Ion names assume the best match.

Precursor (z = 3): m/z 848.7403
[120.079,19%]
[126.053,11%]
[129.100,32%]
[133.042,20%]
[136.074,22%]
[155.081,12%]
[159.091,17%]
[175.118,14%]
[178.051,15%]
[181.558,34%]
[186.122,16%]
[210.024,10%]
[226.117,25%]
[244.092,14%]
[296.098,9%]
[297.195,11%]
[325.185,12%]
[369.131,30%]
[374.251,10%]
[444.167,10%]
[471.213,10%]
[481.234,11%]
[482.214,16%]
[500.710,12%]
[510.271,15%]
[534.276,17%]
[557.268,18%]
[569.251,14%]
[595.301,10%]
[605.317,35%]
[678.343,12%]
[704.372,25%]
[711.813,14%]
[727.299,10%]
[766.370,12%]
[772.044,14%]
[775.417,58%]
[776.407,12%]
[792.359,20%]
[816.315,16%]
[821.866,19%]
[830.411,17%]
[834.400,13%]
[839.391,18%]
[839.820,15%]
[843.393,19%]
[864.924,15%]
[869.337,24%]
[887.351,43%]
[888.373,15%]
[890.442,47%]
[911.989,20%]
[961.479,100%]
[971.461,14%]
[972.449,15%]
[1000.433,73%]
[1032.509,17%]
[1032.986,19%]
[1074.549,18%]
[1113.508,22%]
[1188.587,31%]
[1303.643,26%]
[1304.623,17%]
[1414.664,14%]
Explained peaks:
- y1+ +R, 175.12
- y3+ +AK, 374.25
- y4+ +C(+57.02), 534.28
- y5+ +A, 605.32
- y6+ +V, 704.37
- y7+ +A, 775.42
- y8+ +D, 890.44
- y9+ +A, 961.48
- y10+ +I, 1074.55
- y11+ +N, 1188.59
- y12+ +D, 1303.64
- b3+ +AC(+57.02)H, 369.13
- b4+ +L, 482.21
- b5+ +S, 569.25
- b7+ +C(+57.02)S, 816.32
- b8+ +A, 887.35
- b9+ +L, 1000.43
- b9++, 500.71
- b10+ +L, 1113.51
- b10++, 557.27
- b14++, 792.36
- y13-NH3+, 1414.66
- b8-H2O+, 869.34
- b13-NH3++, 727.30
- int QD, 244.09
- C(cam) immonium, 133.04
Possible identities: {"AC(+57.02)HLSC(+57.02)SALLQDNIADAVAC(+57.02)AKR": "secure"}
Mods: carbamidomethylation on C2, carbamidomethylation on C6 and carbamidomethylation on C20
Chemical formula: C103H174N34O35S3
Precursor error: -2.1 ppm
Species: Homo sapiens
Observed mass: 2543.199 Da

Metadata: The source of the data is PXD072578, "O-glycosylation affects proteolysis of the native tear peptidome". Sample source (organism): Homo sapiens. Endogenous (native) tear fluid peptides were profiled to characterise circulating O-glycopeptides and how O-glycan proximity affects proteolytic cleavage. Tear fluid from two individual donors and one pooled sample was analysed label-free without enzymatic digestion. Sample details: material: tear fluid; extract: endogenous peptides (10 kDa filtrate). Digestion protocol: none (no protease). Data were collected with HCD fragmentation on Orbitrap Eclipse.